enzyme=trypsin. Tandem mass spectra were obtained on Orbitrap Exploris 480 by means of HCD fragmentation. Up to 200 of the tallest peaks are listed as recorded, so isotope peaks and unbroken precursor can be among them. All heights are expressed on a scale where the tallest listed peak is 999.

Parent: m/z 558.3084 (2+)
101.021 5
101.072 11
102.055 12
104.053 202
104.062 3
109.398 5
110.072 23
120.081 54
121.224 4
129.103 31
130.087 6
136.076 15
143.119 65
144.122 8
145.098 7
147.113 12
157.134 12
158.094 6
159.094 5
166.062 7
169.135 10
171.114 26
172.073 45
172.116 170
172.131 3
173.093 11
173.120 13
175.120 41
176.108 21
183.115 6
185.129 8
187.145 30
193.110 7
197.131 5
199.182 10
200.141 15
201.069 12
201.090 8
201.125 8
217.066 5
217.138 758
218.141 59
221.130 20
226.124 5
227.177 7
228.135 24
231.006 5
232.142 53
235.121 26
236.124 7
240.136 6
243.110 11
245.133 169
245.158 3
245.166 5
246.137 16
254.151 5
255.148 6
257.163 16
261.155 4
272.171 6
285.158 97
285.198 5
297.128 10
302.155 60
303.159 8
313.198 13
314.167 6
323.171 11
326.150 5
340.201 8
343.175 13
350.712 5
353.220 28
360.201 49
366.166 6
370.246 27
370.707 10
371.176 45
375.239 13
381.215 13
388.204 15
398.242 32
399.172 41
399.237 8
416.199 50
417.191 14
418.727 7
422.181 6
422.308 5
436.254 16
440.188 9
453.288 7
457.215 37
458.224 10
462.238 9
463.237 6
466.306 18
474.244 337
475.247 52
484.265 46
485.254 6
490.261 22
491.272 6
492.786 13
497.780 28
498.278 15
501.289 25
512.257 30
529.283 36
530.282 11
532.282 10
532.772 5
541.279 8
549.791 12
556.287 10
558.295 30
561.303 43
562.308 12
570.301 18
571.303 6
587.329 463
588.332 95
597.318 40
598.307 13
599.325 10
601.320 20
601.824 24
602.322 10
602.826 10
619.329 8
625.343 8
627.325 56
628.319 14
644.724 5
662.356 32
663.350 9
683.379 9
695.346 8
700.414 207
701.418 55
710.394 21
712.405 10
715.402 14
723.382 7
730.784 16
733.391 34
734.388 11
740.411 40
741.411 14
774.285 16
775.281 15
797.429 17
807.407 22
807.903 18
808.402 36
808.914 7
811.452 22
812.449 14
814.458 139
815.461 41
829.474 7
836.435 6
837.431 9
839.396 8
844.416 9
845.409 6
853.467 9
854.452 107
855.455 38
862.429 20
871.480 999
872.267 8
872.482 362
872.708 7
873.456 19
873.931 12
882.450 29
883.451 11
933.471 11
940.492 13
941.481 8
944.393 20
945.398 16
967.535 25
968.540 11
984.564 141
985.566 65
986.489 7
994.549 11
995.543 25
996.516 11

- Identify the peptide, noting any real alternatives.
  {"MLGNLINQGR": "99%"}

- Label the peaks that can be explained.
  101.072 = imm(Q) | 104.053 = imm(M) | 143.119 = LG-CO internal | 144.122 = LG-CO internal iso1 | 158.094 = y1-NH3 | 171.114 = LG internal | 172.073 = GN internal | 175.120 = y1 | 199.182 = LI-CO internal | 200.141 = NL-CO internal | 217.138 = a2 | 218.141 = a2 iso1 | 227.177 = LI internal | 228.135 = NL internal | 232.142 = y2 | 243.110 = NQ internal | 245.133 = b2 | 246.137 = b2 iso1 | 285.158 = LGN internal | 302.155 = b3 | 303.159 = b3 iso1 | 343.175 = y3-NH3 | 350.712 = y6(2+) | 360.201 = y3 | 388.204 = a4 | 398.242 = LGNL internal | 399.172 = b4-NH3 | 416.199 = b4 | 457.215 = y4-NH3 | 474.244 = y4 | 475.247 = y4 iso1 | 492.786 = y9(2+) | 501.289 = a5 | 512.257 = b5-NH3 | 529.283 = b5 | 530.282 = b5 iso1 | 549.791 = precursor-NH3(2+) | 570.301 = y5-NH3 | 571.303 = y5-NH3 iso1 | 587.329 = y5 | 588.332 = y5 iso1 | 625.343 = b6-NH3 | 700.414 = y6 | 701.418 = y6 iso1 | 797.429 = y7-NH3 | 814.458 = y7 | 815.461 = y7 iso1 | 854.452 = y8-NH3 | 855.455 = y8-NH3 iso1 | 871.480 = y8 | 872.482 = y8 iso1 | 967.535 = y9-NH3 | 968.540 = y9-NH3 iso1 | 984.564 = y9 | 985.566 = y9 iso1

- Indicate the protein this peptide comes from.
  NADH-quinone oxidoreductase subunit B (C3Y92_19025, A0A4P6HUP2, Solidesulfovibrio carbinolicus), residues 1 to 10.

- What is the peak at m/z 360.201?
  The ion y3 gives the peak at m/z 360.201; it corresponds to the last 3 residues (QGR), charge 1+.

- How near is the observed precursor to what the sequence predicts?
  The m/z should be 558.3031 in theory, so the error is +9.4 ppm.

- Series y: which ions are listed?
  y1, y2, y3, y4, y5, y6, y7, y8 and y9.